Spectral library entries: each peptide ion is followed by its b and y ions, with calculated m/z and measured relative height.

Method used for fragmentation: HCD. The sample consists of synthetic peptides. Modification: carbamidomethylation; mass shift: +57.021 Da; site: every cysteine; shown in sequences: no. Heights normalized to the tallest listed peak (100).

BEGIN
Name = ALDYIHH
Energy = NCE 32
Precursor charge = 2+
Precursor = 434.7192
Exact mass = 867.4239
m/e,norm. int.,assignment
156.0768,100.0,y1
185.1284,45.0,b2
285.1452,4.0,y4++
293.1357,69.0,y2
300.1554,21.0,b3
342.6586,4.0,y5++
399.2007,6.0,y6++
406.2197,23.0,y3
463.2187,2.0,b4
569.2831,34.0,y4
684.3100,90.0,y5
797.3940,6.0,y6
END

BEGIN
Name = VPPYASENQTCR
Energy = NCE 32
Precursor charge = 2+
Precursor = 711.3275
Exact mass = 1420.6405
m/e,norm. int.,assignment
175.1190,2.0,y1
197.1284,11.0,b2
335.1496,2.0,y2
436.1973,1.0,y3
528.2817,1.0,b5
564.2559,1.0,y4
613.2670,17.0,y10++
661.7933,100.0,y11++
678.2988,4.0,y5
807.3414,3.0,y6
894.3734,12.0,y7
965.4105,15.0,y8
1128.4739,9.0,y9
1225.5266,52.0,y10
1322.5793,1.0,y11
END

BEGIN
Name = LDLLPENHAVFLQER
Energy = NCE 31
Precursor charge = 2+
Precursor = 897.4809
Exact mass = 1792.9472
m/e,norm. int.,assignment
175.1190,6.5,y1
229.1183,16.3,b2
342.2024,54.3,b3
432.2201,4.3,y3
500.2722,2.2,y8++
545.3042,6.5,y4
557.2936,7.6,y9++
621.8149,3.3,y10++
670.3413,100.0,y11++
692.3726,17.4,y5
726.8834,13.0,y12++
783.4254,8.7,y13++
791.4410,20.7,y6
840.9388,1.1,y14++
862.4781,22.8,y7
932.4836,1.1,b8
999.5370,15.2,y8
1003.5208,2.2,b9
1113.5800,13.0,y9
1242.6226,5.4,y10
1339.6753,93.5,y11
1452.7594,2.2,y12
END

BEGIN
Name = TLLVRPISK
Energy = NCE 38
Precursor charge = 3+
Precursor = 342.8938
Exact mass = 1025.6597
m/e,norm. int.,assignment
147.1128,85.0,y1
215.1390,30.0,b2
234.1448,91.0,y2
347.2289,9.0,y3
350.2292,14.0,y6++
406.7713,9.0,y7++
444.2816,47.0,y4
600.3828,51.0,y5
699.4512,100.0,y6
812.5353,34.0,y7
END

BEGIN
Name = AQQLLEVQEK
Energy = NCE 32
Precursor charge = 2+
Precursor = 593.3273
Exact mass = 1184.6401
m/e,norm. int.,assignment
147.1128,13.0,y1
200.1030,100.0,b2
276.1554,14.0,y2
328.1616,56.0,b3
373.2082,2.0,y6++
404.2140,28.0,y3
441.2456,16.0,b4
493.7795,2.0,y8++
503.2824,47.0,y4
554.3297,4.0,b5
557.8088,2.0,y9++
632.3250,64.0,y5
683.3723,2.0,b6
745.4091,92.0,y6
858.4931,68.0,y7
986.5517,71.0,y8
END

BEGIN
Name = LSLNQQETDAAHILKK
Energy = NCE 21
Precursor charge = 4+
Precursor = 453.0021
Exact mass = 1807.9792
m/e,norm. int.,assignment
147.1128,6.0,y1
201.1234,15.0,b2
314.2074,6.0,b3
332.8661,2.0,y9+++
390.7581,8.0,y7++
428.2504,14.0,b4
448.2716,22.0,y8++
498.7955,100.0,y9++
501.3759,3.0,y4
536.9617,7.0,y14+++
556.3090,15.0,b5
563.3168,78.0,y10++
565.9724,8.0,y15+++
627.3461,15.0,y11++
684.3675,8.0,b6
748.3968,3.0,y13++
END

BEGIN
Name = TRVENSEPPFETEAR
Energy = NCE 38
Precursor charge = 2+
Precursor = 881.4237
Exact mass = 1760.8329
m/e,norm. int.,assignment
175.1190,28.9,y1
246.1561,55.8,y2
258.1561,9.6,b2
375.1987,3.8,y3
457.2223,7.7,b8++
473.7351,7.7,y8++
476.2463,23.1,y4
486.2671,13.5,b4
505.7487,3.8,b9++
600.3100,5.8,b5
605.2889,3.8,y5
687.3420,7.7,b6
752.3574,3.8,y6
816.3846,73.1,b7
830.8999,3.8,y14++
849.4101,15.4,y7
913.4374,5.8,b8
946.4629,100.0,y8
1075.5055,7.7,y9
1157.5586,3.8,b10
1162.5375,13.5,y10
1276.5804,17.3,y11
1286.6012,9.6,b11
1387.6488,5.8,b12
1405.6230,9.6,y12
1504.6914,11.5,y13
1516.6914,13.5,b13
1587.7285,3.8,b14
END

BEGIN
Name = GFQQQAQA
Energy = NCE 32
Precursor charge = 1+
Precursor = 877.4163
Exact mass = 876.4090
m/e,norm. int.,assignment
205.0972,44.0,b2
218.1135,32.0,y2
333.1557,100.0,b3
461.2143,55.0,b4
589.2729,49.0,b5
660.3100,62.0,b6
END